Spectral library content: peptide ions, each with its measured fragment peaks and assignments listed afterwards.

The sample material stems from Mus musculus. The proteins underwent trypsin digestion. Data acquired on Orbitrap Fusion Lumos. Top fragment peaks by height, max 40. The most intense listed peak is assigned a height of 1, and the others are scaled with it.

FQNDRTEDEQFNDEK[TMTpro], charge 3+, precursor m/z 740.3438
1259.6666,1.00
120.0803,0.83 <immonium F>
1006.4203,0.59 <b8>
708.3979,0.52
451.3190,0.39 <y1>
1135.4609,0.30 <b9>
1255.6543,0.25
988.3968,0.23
230.1696,0.22
695.3874,0.22 <y3>
809.4293,0.21 <y4>
580.3610,0.20 <y2>
305.2137,0.19 <tag ion>
165.1017,0.18
731.2938,0.17
1235.5250,0.15 <a10>
1107.4670,0.14 <a9>
175.1183,0.13
911.4655,0.13
1263.5189,0.12 <b10>
276.1335,0.12 <b2>
505.3300,0.11
388.2870,0.10
392.2453,0.10
321.2083,0.09
1240.6438,0.08
231.1122,0.08
562.3519,0.08 <y2-H2O>
181.5871,0.08
842.3237,0.07
691.4265,0.07
259.1072,0.07 <b2-NH3>
863.3994,0.06 <a7>
245.0762,0.06 <ED internal>
859.3497,0.06
860.3380,0.06
891.3914,0.06 <b7>
1287.6613,0.05
1186.6328,0.05
1382.5913,0.05
Confidence: 99%

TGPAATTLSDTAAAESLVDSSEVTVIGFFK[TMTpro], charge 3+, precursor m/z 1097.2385
802.4759,1.00 <y4>
451.3186,0.77 <y1>
598.3864,0.68 <y2>
915.5594,0.57 <y5>
1158.5601,0.53 <b13>
745.4546,0.36 <y3>
1087.5227,0.34 <b12>
1069.5129,0.32 <b12-H2O>
1427.6604,0.28 <b16-H2O>
1229.5972,0.27 <b14>
695.3705,0.27 <b8-H2O>
1140.5499,0.19 <b13-H2O>
398.2021,0.19 <b5>
270.1075,0.18
201.1226,0.17 <LS internal>
380.1915,0.17 <b5-H2O>
230.1693,0.16
481.2389,0.16 <b6-H2O>
1115.6744,0.16 <y7>
181.5795,0.13
217.0811,0.12 <DT internal>
327.1656,0.12 <b4>
1014.6273,0.12 <y6>
713.3796,0.11 <b8>
915.4379,0.11 <b10>
305.2134,0.11 <tag ion>
1051.5031,0.11
499.2495,0.10 <b6>
677.3592,0.10
173.1276,0.10 <LS-CO internal>
564.2763,0.09
1016.4860,0.09 <b11>
1211.5848,0.09 <b14-H2O>
312.1545,0.09
199.0705,0.08 <DT-H2O internal>
998.4730,0.08 <b11-H2O>
183.1121,0.08 <LS-H2O internal>
463.2285,0.08
256.1284,0.08 <b3>
201.0862,0.08 <AE internal>
Confidence: 99%